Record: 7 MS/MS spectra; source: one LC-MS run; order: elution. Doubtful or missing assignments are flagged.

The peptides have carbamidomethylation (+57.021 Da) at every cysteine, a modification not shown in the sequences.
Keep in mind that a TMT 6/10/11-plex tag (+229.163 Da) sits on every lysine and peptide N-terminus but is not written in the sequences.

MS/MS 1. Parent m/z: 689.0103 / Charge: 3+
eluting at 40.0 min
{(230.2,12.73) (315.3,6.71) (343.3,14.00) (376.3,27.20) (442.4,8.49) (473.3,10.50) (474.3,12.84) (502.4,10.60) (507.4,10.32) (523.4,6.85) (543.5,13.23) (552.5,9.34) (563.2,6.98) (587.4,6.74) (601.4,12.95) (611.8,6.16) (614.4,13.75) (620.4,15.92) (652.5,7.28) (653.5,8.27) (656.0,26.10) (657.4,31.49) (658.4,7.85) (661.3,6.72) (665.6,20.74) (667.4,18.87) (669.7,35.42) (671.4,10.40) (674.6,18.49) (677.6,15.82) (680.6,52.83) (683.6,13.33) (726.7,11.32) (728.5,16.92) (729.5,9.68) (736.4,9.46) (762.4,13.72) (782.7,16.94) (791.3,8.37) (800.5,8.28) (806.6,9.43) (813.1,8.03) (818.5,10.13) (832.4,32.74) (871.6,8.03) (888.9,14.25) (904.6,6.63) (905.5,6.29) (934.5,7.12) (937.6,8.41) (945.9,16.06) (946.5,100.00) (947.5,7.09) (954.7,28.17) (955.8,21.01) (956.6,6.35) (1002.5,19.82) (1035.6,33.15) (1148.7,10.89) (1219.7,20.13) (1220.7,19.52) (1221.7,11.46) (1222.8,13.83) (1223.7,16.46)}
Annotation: 736.4 y6, 669.7 y11++, 728.5 b5, 543.5 b8++, 665.6 b10++, 888.9 b14++, 945.9 b15++, 474.3 a3, 502.4 y4 or b3, 782.7 y13++ or b12++, 729.5 b5 isotope
Peptide call: GNTPESNRDESFVIDR (possible, 40%); alternatively another sequence or form (possible, 60%)

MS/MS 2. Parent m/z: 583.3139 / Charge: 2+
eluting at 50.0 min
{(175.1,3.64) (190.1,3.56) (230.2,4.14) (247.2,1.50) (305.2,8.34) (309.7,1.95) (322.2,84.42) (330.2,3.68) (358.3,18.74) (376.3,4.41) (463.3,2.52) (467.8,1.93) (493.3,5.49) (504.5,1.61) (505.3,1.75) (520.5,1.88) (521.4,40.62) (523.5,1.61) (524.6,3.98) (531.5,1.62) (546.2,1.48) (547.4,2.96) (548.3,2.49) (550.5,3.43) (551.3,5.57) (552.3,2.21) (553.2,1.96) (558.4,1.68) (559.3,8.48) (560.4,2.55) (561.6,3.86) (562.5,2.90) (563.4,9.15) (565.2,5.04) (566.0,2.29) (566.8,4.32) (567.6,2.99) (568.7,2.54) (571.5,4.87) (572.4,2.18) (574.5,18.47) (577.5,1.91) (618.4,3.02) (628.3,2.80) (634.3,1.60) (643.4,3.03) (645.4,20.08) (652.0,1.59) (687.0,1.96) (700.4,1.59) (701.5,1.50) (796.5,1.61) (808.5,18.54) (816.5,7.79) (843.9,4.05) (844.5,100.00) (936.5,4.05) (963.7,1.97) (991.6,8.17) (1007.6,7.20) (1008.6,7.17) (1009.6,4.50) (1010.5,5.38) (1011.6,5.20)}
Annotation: 175.1 y1, 322.2 y2, 645.4 y5, 808.5 y6, 358.3 b1, 521.4 b2, 618.4 b3, 844.5 b5, 991.6 b6, 305.2 y2-NH3, 628.3 y5-NH3, 330.2 a1, 493.3 a2, 816.5 a5, 574.5 precursor-H2O++
Peptide call: QYPPEFR (likely, 65%); alternatively another sequence or form (unlikely, 35%)

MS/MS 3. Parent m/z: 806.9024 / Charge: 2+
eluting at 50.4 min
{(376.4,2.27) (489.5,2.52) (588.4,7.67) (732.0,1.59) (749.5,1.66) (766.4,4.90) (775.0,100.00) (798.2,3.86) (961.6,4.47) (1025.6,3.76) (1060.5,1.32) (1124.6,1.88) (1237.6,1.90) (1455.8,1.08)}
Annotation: 376.4 y1, 489.5 y2, 749.5 y4, 1025.6 y6, 588.4 b3, 1124.6 b7, 798.2 precursor-H2O++
Peptide call: ENDM[Oxidation]EMEIK (probable, 85%); alternatively ENDMEM[Oxidation]EIK (unlikely, 5%)
These differ only in where the modification sits.
Precursor error: +0.8 ppm

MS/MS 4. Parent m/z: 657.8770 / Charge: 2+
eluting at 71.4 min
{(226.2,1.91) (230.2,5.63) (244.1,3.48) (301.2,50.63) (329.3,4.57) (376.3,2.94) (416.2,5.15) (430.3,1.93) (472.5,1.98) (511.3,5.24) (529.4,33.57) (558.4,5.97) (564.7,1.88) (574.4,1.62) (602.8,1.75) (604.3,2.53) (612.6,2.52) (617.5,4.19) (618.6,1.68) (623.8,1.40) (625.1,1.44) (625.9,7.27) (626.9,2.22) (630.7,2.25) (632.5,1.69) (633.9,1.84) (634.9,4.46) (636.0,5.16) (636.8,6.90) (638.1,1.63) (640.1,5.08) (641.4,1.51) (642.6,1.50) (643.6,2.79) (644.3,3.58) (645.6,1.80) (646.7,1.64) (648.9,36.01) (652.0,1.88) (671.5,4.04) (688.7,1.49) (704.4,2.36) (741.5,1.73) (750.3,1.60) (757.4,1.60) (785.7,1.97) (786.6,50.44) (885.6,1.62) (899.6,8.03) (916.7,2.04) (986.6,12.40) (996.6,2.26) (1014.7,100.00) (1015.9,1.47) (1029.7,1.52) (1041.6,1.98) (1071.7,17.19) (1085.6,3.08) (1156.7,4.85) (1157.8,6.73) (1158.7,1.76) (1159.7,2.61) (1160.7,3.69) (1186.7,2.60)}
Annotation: no assignments
Peptide call: none found

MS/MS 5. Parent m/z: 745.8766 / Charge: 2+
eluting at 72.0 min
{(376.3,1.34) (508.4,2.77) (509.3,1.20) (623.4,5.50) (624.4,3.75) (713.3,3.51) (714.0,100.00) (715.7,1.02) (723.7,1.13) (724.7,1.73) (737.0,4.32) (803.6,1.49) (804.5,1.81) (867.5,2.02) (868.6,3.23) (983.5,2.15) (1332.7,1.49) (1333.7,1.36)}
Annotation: 376.3 y1, 868.6 y5, 983.5 y6, 508.4 b2, 623.4 b3, 737.0 precursor-H2O++, 509.3 b2 isotope
Peptide call: YDDSEEFK (possible, 55%); alternatively another sequence or form (possible, 45%)

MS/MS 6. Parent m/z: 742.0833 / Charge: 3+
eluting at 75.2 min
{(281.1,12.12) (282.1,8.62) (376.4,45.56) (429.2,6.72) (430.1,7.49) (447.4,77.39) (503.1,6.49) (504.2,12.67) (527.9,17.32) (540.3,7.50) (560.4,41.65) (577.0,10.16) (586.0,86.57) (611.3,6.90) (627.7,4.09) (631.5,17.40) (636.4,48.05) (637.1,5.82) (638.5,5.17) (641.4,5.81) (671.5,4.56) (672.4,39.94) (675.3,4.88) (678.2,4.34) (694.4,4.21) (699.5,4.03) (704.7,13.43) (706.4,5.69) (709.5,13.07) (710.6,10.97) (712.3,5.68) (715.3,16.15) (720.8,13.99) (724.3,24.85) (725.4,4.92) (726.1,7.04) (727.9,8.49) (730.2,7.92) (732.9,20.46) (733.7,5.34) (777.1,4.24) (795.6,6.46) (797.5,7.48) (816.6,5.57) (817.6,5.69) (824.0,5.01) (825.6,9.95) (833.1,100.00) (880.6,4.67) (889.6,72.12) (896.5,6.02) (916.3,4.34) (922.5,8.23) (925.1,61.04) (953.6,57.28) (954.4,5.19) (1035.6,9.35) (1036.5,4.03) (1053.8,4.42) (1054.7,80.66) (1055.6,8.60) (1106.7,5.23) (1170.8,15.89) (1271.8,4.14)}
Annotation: no assignments
Peptide call: unknown

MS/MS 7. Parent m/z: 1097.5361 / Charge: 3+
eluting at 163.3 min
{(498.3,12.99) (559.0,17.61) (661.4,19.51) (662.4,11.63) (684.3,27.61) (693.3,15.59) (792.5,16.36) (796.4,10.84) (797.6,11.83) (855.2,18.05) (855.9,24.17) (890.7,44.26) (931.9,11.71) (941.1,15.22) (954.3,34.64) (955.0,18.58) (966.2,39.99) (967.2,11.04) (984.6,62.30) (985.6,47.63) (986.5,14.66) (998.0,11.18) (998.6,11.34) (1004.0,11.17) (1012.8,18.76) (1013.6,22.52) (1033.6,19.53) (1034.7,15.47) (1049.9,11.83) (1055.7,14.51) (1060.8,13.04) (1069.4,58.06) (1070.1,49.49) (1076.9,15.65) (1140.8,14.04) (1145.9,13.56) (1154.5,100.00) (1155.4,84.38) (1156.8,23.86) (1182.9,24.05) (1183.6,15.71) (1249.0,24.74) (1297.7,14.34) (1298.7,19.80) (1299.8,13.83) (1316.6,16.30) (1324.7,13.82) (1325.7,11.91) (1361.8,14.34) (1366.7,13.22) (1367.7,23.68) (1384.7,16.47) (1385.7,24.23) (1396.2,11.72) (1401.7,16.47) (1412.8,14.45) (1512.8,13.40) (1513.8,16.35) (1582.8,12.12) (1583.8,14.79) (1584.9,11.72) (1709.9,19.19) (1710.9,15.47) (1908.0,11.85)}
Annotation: 796.4 y8, 984.6 y10, 1154.5 y12, 1324.7 y14, 1512.8 y16, 855.2 y18++, 954.3 y20++, 998.0 y21++, 498.3 b2, 661.4 b3, 1033.6 b7, 1297.7 b9, 1384.7 b10, 1582.8 b12, 1012.8 b17++, 1069.4 b18++, 1182.9 b21++, 1070.1 y22-H2O++, 1366.7 b10-H2O, 797.6 y17-H2O++ or b5-H2O, 985.6 y10 isotope, 1034.7 b7 isotope, 1155.4 y12 isotope, 1325.7 y14 isotope, 1583.8 b12 isotope
Peptide call: MHYPGAFTYSPTPVTSGIGIGMSAM[Oxidation]GSATR (possible, 55%); alternatively MHYPGAFTYSPTPVTSGIGIGM[Oxidation]SAMGSATR (unlikely, 30%)
These differ only in where the modification sits.

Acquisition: In terms of species, the sample is from Homo sapiens. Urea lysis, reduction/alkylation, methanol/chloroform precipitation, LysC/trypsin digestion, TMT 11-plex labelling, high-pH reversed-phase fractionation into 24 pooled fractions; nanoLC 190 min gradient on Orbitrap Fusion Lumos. Sample details: run type: fraction series; strain: Jurkat; material: cells; health: T-cell acute lymphoblastic leukemia cell line; time: 4 hours; tmt channels: vehicle (DMSO) x3, ALV1 1 µM, ALV2 1 µM; fraction: 14. Proteolysis: trypsin. Fragment spectra were generated by CID and measured on Orbitrap Fusion Lumos. The fragment scans are low resolution (about ±0.5 m/z).